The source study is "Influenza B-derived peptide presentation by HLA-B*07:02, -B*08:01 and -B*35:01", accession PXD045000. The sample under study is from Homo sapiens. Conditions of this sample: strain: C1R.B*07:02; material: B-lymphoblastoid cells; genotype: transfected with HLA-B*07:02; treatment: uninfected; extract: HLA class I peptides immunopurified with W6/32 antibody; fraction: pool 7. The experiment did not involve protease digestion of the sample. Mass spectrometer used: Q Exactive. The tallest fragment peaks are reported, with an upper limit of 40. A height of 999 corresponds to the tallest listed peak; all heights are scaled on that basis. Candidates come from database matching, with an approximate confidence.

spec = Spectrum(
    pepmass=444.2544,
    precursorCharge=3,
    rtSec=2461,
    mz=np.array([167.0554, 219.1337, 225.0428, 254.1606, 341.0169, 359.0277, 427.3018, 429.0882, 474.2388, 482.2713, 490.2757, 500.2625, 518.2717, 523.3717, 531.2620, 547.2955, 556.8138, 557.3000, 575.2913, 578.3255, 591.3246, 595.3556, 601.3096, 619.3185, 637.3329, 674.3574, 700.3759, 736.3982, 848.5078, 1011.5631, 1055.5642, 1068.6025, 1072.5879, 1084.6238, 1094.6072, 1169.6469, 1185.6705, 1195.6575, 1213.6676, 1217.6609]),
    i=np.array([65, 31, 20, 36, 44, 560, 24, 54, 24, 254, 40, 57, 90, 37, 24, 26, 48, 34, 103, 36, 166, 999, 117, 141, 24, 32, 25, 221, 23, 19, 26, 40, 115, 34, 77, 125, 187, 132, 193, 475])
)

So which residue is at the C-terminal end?
Valine, i.e. V.

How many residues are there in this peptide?
Length: 11 residues.

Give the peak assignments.
219.1337 y2 +TV
736.3982 y6
1217.6609 y10
595.3556 b5
848.5078 b7 +PR
1011.5631 b8 +Y
556.8138 b9²⁺ +T
1213.6676 b10 +T
578.3255 b5-NH3
1094.6072 b9-H2O
1195.6575 b10-H2O
1185.6705 a10
254.1606 int. PR
482.2713 int. PRLD
518.2717 int. PRYT
619.3185 int. PRYTT

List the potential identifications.
IPRLDPRYTTV
Probability correct: 99%

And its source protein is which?
Transmembrane protein 135 (TMEM135, Q86UB9), residues 439 to 449.